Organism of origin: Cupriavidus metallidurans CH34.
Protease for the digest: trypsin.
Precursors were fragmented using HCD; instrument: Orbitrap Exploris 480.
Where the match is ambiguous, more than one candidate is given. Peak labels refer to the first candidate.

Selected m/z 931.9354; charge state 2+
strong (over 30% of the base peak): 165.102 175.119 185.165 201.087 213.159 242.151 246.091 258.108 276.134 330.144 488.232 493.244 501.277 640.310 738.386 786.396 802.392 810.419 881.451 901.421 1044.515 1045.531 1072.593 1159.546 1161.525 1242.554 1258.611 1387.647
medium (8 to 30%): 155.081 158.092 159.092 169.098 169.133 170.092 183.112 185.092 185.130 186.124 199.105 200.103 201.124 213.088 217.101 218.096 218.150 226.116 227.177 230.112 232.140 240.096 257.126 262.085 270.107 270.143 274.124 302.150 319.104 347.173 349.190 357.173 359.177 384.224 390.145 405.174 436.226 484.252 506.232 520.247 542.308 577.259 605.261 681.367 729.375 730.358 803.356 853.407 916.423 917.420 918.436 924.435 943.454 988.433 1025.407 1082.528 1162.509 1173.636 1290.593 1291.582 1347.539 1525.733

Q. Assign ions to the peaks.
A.
218.15: y2+ +AK
349.19: y3+ +M
436.23: y4+ +S
493.24: y5+ +G
640.31: y6+ +F
810.42: y8+ +AV
881.45: y9+ +A
1044.52: y10+ +Y
1159.55: y11+ +D
1258.61: y12+ +V
1387.65: y13+ +E
201.09: b2+ +EA
605.26: b5+ +FQE
201.12: y2-NH3+
330.14: b3-H2O+
577.26: a5+
242.15: AAV internal
347.17: AFQ internal
405.17: FQE internal

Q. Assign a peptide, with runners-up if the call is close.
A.
  EAFQEVDYAAVFGSMAK [99%]
Probable second peptide in the scan: NMITGAAQM(+15.99)DGAILVC(+57.02)SAADGPMPQTR, 3+, precursor 931.43. Ions: y1+ 175.12, b2+ 246.09, b3+ 359.18, y4+ 501.28, y6+ 729.38, y7+ 786.40, y8+ 901.42